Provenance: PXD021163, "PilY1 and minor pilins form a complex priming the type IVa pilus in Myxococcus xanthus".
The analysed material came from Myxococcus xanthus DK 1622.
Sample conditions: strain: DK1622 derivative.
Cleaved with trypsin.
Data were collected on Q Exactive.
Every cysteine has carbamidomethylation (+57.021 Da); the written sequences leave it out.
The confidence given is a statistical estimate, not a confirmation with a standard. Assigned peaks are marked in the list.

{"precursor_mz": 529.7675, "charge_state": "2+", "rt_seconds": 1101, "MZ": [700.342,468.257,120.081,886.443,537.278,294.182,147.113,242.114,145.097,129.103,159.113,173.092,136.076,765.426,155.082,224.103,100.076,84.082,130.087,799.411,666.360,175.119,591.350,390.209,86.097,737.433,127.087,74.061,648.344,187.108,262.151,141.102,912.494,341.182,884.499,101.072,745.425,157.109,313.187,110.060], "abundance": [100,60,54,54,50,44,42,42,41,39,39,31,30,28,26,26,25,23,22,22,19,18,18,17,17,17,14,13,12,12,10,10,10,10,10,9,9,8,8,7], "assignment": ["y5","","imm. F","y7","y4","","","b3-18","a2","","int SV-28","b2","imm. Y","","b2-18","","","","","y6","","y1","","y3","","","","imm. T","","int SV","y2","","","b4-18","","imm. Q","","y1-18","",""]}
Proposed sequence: ATSVYFQSR (99%)
Chemical formula: C47H71N13O15 | Precursor error: +1.1 ppm | Share of listed intensity explained: 56% | Backbone bonds with an ion: 7 of 8 | From protein: DUF192 domain-containing protein (MXAN_2045, Q1DAP9) | Neutral mass: 1057.520 Da | Residues the ladder does not order: A1-T2